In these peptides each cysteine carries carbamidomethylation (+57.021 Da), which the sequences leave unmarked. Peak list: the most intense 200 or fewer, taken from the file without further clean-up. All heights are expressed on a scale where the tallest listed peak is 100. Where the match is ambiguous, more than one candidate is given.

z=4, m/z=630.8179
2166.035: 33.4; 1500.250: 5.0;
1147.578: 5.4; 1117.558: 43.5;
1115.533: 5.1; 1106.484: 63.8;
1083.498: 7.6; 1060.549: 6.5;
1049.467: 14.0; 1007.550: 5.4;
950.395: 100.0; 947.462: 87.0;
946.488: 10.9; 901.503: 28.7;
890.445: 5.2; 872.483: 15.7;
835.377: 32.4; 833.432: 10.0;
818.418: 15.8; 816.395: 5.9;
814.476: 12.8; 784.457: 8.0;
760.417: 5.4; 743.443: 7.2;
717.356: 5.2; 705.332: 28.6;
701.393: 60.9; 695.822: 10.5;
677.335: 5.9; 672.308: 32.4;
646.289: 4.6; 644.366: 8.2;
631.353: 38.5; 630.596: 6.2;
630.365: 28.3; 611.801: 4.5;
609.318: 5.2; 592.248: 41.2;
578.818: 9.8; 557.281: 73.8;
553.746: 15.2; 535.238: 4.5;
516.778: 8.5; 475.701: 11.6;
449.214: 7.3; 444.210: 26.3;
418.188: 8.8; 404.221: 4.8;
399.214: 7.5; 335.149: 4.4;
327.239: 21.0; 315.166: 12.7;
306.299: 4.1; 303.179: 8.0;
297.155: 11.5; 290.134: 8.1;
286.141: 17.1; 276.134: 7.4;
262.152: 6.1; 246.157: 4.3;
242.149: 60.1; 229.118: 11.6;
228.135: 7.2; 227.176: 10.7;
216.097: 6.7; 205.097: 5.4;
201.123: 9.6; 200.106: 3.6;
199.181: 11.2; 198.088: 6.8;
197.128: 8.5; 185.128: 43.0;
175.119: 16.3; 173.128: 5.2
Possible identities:
  ALGLPVDHIDVGGGLGVDYDGTHSR	0.99
PTMs: none
Calculated monoisotopic mass: 2519.2405 Da
Precursor error: +0.8 ppm
Explained intensity: 45%
Cleavages seen: 13 of 24
Organism: Pseudomonas aeruginosa
Residues whose order the peaks leave open: A1-L2, P5-V11, G12-L15, G21-T22
Peaks accounted for: 175.119 -> y1; 262.152 -> y2; 399.214 -> y3; 200.106 -> y3 2+; 557.281 -> y5; 672.308 -> y6; 835.377 -> y7; 418.188 -> y7 2+; 950.395 -> y8; 475.701 -> y8 2+; 1049.467 -> y9; 1106.484 -> y10; 553.746 -> y10 2+; 695.822 -> y14 2+; 2166.035 -> y21; 1083.498 -> y21 2+; 185.128 -> b2; 242.149 -> b3; 197.128 -> PV internal; 201.123 -> ID-CO internal; 228.135 -> GGL internal; 229.118 -> ID internal; 449.214 -> PVDH internal

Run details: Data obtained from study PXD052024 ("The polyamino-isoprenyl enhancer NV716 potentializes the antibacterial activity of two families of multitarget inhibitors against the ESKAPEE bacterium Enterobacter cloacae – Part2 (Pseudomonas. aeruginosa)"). Taxon: Pseudomonas aeruginosa BWHPSA046. The sample: strain: PAO1; material: total cell lysate; extract: streptavidin enrichment of desthiobiotin-clicked proteins. The sample was digested using trypsin. The instrument in this experiment was Q Exactive Plus. The software merged each recognised isotope cluster into one peak at charge 1.